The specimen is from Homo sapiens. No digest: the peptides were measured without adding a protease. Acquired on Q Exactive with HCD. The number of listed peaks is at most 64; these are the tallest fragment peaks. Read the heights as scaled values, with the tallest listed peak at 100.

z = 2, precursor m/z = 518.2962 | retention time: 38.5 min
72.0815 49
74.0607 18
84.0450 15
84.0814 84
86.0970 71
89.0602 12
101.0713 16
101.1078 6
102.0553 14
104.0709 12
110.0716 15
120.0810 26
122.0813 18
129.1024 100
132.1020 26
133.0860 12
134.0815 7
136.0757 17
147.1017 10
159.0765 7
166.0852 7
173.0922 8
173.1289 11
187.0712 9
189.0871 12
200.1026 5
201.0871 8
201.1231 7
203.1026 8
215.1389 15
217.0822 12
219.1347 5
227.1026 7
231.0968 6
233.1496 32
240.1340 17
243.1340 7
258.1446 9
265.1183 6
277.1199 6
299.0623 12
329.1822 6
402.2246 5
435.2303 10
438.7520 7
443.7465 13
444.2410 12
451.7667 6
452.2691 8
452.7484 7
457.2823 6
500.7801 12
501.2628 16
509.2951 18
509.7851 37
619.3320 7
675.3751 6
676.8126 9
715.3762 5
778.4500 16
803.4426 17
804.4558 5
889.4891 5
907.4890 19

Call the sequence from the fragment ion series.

The precursor at m/z 518.2962 with charge 2+ has a neutral mass of 1034.578 Da.

The y ions, taken from the C-terminus, build up from water plus a proton (19.018):
y1 132.1020: +113.0842 = L/I
y2 233.1496: +101.0476 = T
y ion 778.4500: +545.3004 = a gap (residues unknown)
y ion 907.4890: +129.0390 = E
Subtract the last y ion from the whole peptide (MH+): 128.10 = K

b ladder as read from the N-terminus, with a proton (1.007) as the base:
b2 258.1446: +257.1373 = perhaps E + K, or R + T (order unknown)
b3 329.1822: +71.0376 = A
b4 457.2823: +128.1001 = K
b ion 803.4426: +346.1603 = a gap (residues unknown)
Going from the last b ion to the whole peptide (MH+ minus water): 214.13 = perhaps L/I + T (order unknown)

Sequence with mass gaps: KEAK<346.1603>TL. L stands for leucine or isoleucine, which have the same mass.

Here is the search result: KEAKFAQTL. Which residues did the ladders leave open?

- FAQ: calculated 346.164, observed 346.1603
Total: 1034.576 Da calculated, 1034.578 Da from the precursor.

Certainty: 99%
Explained peaks: imm. T at 74.0607, imm. E-H2O at 84.0450, imm. K-NH3 at 84.0814, imm. L/I at 86.0970, imm. Q at 101.0713, a1 at 101.1078, imm. E at 102.0553, imm. F at 120.0810, y1 at 132.1020, y2-H2O at 215.1389, y2 at 233.1496, b2-H2O at 240.1340, b2 at 258.1446, b3 at 329.1822, b7(2+) at 402.2246, b8-H2O(2+) at 443.7465, b8(2+) at 452.7484, b4 at 457.2823, parent-H2O(2+) at 509.2951, parent-NH3(2+) at 509.7851, y7 at 778.4500, b7 at 803.4426, y8 at 907.4890